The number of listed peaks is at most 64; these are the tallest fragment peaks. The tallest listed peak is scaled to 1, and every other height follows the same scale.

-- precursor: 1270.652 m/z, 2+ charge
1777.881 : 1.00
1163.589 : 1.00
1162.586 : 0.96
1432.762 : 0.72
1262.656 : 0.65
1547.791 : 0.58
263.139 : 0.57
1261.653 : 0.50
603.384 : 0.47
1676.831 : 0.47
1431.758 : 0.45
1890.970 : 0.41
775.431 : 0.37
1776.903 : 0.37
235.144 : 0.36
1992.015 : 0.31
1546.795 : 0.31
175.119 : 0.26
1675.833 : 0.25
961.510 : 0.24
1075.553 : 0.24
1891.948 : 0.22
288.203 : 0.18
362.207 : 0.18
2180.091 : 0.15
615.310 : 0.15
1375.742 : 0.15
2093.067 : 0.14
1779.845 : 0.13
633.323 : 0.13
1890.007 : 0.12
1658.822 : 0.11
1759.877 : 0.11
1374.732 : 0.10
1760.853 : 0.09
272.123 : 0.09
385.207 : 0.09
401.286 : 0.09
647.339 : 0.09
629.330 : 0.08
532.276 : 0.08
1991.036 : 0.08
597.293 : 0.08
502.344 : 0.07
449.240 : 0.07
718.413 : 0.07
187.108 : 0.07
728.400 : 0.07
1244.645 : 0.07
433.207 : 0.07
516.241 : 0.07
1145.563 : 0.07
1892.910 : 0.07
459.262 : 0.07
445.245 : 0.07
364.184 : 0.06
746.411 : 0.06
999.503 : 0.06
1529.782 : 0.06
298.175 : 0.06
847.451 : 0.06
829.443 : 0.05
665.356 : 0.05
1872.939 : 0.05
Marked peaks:
ion	m/z
y1	175.12
y2	288.20
y3	401.29
y5	603.38
y6	718.41
y7	775.43
y8	961.51
y9	1075.55
y10	1162.59
y11	1261.65
y12	1374.73
y13	1431.76
y14	1546.80
y15	1675.83
b2	263.14
b3	362.21
b4	449.24
y10-NH3	1145.56
y17-NH3	1872.94
b5-H2O	532.28
b6-H2O	633.32
b7-H2O	746.41
b8-H2O	847.45
a2	235.14
internal VS	187.11
internal DGLV	385.21
y10 isotope	1163.59
y11 isotope	1262.66
y12 isotope	1375.74
y13 isotope	1432.76
y14 isotope	1547.79
y15 isotope	1676.83
Sequence: YVVSTTLTEDGLVSNWGDTTILR
Confidence in the match: high, 99%
Next best: none in contention
Modified residues: none
Molecular formula: C112H178N28O39
Calculated monoisotopic mass: 2539.2806 Da
Explained intensity: 68%
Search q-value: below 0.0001
Source protein: Bacterial bifunctional deaminase-reductase C-terminal domain-containing protein (FRAAL4173, Q0RI56)
Taxon: Frankia alni
Precursor neutral mass: 2539.289 Da
Order not shown by the fragments: Y1-V2, T5-T8

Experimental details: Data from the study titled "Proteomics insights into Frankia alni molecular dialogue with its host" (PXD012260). The sample material stems from Frankia alni ACN14a. Experimental condition: strain: ACN14a. Proteins were proteolysed with trypsin. MS used: Q Exactive.